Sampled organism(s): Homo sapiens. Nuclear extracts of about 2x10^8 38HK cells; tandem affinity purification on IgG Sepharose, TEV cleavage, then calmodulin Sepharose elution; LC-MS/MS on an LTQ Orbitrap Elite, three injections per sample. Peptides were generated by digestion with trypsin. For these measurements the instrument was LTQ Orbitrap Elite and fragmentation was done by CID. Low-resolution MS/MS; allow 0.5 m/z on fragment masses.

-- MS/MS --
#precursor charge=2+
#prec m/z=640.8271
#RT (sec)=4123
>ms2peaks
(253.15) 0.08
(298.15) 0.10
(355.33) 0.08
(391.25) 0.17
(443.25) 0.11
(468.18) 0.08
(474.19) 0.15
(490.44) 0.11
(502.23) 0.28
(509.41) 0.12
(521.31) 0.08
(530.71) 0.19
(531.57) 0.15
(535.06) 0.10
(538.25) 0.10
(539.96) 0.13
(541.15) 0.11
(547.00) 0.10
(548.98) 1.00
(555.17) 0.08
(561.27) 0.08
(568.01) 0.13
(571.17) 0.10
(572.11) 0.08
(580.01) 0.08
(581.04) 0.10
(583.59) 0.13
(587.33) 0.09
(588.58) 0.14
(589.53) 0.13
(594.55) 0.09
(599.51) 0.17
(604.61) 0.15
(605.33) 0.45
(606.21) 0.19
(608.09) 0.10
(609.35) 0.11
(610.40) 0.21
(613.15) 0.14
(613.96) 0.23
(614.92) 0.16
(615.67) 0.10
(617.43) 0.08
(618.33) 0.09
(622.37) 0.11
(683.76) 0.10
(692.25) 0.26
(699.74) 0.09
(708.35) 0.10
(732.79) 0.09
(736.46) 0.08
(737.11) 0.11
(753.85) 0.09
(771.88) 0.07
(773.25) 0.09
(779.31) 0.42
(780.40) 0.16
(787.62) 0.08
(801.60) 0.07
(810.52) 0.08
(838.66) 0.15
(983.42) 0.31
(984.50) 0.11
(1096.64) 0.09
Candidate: ALLGFSSDVTDR (confident)
PTMs: none
Molecular formula: C55H89N15O20
Intensity explained: 42%
Observed mass: 1279.640 Da
Order not fixed by the main ion series: A1-L2, T10-R12
Assignments: {"b3": 298.15, "b4": 355.33, "y3": 391.25, "y4": 490.44, "b5": 502.23, "y10^2": 548.98, "a6": 561.27, "y5-18": 587.33, "y5": 605.33, "y5 isotope": 606.21, "y6": 692.25, "y7": 779.31, "y7 isotope": 780.40, "y9": 983.42, "y9 isotope": 984.50, "y10": 1096.64}